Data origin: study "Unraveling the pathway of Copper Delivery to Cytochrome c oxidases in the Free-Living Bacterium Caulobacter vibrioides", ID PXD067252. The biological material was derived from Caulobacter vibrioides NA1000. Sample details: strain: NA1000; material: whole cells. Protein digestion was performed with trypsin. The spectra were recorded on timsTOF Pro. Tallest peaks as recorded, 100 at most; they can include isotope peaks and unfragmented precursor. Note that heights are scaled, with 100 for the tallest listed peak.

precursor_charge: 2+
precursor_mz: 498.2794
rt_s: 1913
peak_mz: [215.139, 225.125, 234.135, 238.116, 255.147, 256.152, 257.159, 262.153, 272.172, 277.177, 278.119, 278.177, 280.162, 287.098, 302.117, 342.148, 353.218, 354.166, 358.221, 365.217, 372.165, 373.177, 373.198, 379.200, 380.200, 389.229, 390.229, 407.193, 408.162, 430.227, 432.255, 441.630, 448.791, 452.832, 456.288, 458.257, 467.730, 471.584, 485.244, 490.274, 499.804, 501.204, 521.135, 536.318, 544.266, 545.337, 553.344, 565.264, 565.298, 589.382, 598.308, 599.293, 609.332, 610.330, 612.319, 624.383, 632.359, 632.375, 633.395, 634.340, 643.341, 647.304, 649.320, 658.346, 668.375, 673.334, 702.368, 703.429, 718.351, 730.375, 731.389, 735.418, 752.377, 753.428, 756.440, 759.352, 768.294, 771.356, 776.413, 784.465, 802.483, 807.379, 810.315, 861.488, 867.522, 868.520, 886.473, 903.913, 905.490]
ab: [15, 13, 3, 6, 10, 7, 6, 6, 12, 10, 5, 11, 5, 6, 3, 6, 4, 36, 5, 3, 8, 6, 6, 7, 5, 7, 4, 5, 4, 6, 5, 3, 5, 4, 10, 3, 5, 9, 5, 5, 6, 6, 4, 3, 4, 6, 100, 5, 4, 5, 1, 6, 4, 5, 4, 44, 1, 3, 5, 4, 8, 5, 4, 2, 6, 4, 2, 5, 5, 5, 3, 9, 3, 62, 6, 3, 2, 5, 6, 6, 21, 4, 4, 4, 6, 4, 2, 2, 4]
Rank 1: ELEAPALPR (prob. 99%)
Precursor error: -0.5 ppm; Explained intensity: 46%; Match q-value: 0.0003; From protein: Lipoprotein (CCNA_02747, A0A0H3CD03); Location: 182-190; Taxon: Caulobacter vibrioides; Order not shown by the fragments: E1-L2, A6-L7, P8-R9
Peaks accounted for: a2 at 215.139; b2-H2O at 225.125; y2-NH3 at 255.147; y2 at 272.172; y5(2+) at 277.177; APAL internal at 353.218; b3-H2O at 354.166; y4 at 456.288; y5-NH3 at 536.318; y5 at 553.344; y6 at 624.383; y7-H2O at 735.418; y7 at 753.428